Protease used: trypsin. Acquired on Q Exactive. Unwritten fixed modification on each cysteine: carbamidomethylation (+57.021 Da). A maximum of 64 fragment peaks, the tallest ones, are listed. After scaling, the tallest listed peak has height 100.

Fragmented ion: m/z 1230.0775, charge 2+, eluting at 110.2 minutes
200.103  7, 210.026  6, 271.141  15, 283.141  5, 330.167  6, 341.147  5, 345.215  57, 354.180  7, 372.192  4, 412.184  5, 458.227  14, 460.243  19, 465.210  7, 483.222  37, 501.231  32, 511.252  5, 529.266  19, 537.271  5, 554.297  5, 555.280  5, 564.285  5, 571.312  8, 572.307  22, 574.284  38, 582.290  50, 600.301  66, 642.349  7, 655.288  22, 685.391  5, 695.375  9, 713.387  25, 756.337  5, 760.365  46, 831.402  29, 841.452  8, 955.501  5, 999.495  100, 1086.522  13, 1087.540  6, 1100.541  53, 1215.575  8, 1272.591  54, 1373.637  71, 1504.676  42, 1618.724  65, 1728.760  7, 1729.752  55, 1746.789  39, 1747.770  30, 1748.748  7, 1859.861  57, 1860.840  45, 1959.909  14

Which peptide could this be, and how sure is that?
AAGATEVIQNMTGDTPAAWNDPTK, probability 99%

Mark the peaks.
200.103 (b(3)), 271.141 (b(4)), 330.167 (internal TEV), 345.215 (y(3)), 354.180 (b(5)-H2O), 372.192 (b(5)), 460.243 (y(4)), 483.222 (b(6)-H2O), 501.231 (b(6)), 572.307 (a(7)), 574.284 (y(5)), 582.290 (b(7)-H2O), 600.301 (b(7)), 655.288 (internal PAAWND), 685.391 (a(8)), 695.375 (b(8)-H2O), 713.387 (b(8)), 760.365 (y(6)), 831.402 (y(7)), 841.452 (b(9)), 955.501 (b(10)), 999.495 (y(9)), 1086.522 (b(11)), 1100.541 (y(10)), 1215.575 (y(11)), 1272.591 (y(12)), 1373.637 (y(13)), 1504.676 (y(14)), 1618.724 (y(15)), 1728.760 (y(16)-H2O), 1729.752 (y(16)-NH3), 1746.789 (y(16)), 1859.861 (y(17))

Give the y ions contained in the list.
y3, y4, y5, y6, y7, y9, y10, y11, y12, y13, y14, y15, y16 and y17.

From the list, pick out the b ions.
b3, b4, b5, b6, b7, b8, b9, b10 and b11.

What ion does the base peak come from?
Assignment for m/z 999.495: y(9), i.e. the last 9 residues (PAAWNDPTK), charge 1+.